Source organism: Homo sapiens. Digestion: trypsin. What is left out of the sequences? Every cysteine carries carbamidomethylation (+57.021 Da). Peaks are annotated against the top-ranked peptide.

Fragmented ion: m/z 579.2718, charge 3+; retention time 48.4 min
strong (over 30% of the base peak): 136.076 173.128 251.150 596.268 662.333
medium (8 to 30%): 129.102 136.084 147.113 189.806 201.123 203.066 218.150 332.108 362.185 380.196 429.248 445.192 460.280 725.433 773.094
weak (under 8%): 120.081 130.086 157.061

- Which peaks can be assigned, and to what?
  147.113 (y1), 218.150 (y2), 460.280 (y4), 662.333 (y6), 251.150 (b2), 380.196 (b3), 596.268 (b5), 129.102 (y1-H2O), 130.086 (y1-NH3), 201.123 (y2-NH3), 362.185 (b3-H2O), 203.066 (DS internal), 332.108 (SDE internal), 445.192 (LSDE internal), 136.076 (imm. Y)

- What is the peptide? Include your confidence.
  - HLEESYDSLSDELAK (firm, 99%)

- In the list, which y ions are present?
  y1, y2, y4 and y6.